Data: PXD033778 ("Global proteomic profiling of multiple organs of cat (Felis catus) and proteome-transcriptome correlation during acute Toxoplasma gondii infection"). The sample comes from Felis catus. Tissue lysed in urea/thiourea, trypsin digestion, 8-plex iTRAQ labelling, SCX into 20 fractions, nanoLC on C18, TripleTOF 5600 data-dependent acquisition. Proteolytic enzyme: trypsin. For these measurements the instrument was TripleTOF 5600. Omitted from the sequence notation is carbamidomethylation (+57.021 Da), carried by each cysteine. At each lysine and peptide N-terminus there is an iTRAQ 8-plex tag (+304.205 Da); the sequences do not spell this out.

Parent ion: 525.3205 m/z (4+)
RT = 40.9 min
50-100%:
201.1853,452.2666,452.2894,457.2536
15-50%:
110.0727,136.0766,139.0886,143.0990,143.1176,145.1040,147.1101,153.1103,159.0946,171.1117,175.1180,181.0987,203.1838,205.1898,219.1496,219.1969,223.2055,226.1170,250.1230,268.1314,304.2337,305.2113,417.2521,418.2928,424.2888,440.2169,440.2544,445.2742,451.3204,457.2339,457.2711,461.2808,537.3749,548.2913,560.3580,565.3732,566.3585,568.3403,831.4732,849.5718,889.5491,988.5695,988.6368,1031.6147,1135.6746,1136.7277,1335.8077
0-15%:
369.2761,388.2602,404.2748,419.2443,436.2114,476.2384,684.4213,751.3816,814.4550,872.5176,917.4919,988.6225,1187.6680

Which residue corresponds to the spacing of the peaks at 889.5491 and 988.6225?
gap=99.0734; residue=valine (V); residue mass=99.0684

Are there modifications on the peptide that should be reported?
No, nothing to report.

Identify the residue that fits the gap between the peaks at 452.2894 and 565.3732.
The gap equals 113.0838 and corresponds to leucine or isoleucine (L/I), which has a residue mass of 113.0841.

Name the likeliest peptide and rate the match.
FIPTSIFVKPQGR (confidence 0.99)

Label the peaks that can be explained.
{"175.12": "y1", "457.25": "y4", "889.55": "y5", "445.27": "y5²⁺", "988.62": "y6", "1135.67": "y7", "568.34": "y7²⁺", "1335.81": "y9", "452.29": "b1", "565.37": "b2", "440.22": "y4-NH3", "872.52": "y5-NH3", "424.29": "a1", "537.37": "a2", "305.21": "whole tag"}

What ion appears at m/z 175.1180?
The peak at m/z 175.1180 comes from y1, that is, the last residue (R), charge 1+.